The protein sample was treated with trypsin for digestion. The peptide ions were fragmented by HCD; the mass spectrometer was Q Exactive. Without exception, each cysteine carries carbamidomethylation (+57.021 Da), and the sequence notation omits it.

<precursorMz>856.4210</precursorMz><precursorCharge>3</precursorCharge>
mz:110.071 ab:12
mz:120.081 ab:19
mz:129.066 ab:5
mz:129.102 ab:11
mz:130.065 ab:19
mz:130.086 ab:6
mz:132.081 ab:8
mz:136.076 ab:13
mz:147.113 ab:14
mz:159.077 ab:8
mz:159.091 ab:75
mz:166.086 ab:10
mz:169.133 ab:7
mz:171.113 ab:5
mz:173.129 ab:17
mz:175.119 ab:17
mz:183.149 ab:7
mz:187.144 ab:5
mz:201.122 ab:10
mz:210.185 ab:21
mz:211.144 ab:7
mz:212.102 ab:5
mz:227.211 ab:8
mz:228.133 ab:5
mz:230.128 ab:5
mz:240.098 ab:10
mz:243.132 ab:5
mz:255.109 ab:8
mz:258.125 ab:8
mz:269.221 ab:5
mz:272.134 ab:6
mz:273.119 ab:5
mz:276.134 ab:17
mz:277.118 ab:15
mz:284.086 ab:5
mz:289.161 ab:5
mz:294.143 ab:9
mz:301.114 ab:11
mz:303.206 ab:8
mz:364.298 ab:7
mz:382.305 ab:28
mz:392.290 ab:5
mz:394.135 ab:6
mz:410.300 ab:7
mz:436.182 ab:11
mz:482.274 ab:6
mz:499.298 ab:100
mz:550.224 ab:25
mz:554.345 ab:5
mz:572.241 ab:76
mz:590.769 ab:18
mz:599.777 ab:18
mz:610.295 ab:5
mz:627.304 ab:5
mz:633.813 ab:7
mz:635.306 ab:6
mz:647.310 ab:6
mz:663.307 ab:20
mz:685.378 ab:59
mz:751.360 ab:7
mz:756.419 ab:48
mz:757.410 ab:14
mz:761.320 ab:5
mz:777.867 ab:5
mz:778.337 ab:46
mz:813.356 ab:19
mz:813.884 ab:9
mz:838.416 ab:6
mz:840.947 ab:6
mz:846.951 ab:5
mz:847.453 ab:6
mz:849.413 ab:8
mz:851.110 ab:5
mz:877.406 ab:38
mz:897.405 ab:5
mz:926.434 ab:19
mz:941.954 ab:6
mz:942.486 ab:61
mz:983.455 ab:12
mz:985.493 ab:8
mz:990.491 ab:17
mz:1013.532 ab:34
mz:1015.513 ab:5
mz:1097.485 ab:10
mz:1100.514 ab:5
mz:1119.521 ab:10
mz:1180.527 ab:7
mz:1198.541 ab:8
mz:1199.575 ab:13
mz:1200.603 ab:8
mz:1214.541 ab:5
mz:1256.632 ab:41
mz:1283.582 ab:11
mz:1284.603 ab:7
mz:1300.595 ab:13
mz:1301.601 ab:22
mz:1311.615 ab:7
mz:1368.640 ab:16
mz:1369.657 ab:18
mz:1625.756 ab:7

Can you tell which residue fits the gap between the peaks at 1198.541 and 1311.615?
The observed gap, 113.074, agrees with the residue mass of leucine or isoleucine (L/I), 113.084.

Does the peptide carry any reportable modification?
Nope.

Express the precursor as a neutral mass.
In daltons, 2566.241, from (m/z − 1.00728) × 3.

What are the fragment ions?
{"175.12": "y1", "289.16": "y2", "499.30": "y4", "685.38": "y5", "756.42": "y6", "942.49": "y7", "1013.53": "y8", "1256.63": "y10", "272.13": "b2", "572.24": "b5", "813.36": "b8", "926.43": "b9", "983.46": "b10", "1097.49": "b11", "1198.54": "b12", "599.78": "b12 2+", "1311.62": "b13", "1368.64": "b14", "777.87": "b15 2+", "1625.76": "b16", "941.95": "b18 2+", "482.27": "y4-NH3", "255.11": "b2-NH3", "1180.53": "b12-H2O", "590.77": "b12-H2O 2+", "647.31": "b13-H2O 2+", "897.41": "b17-H2O 2+", "171.11": "internal-GL", "183.15": "internal-PL-CO", "211.14": "internal-PL", "228.13": "internal-LN", "230.13": "internal-WA-CO", "258.13": "internal-WA", "273.12": "internal-GNT", "301.11": "internal-DNA", "159.09": "imm W"}

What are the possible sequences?
RDNADPSGLGNTLGWAWAWPLNR
Confidence in the match: secure

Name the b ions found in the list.
b2, b5, b8, b9, b10, b11, b12, b13, b14, b15, b16 and b18.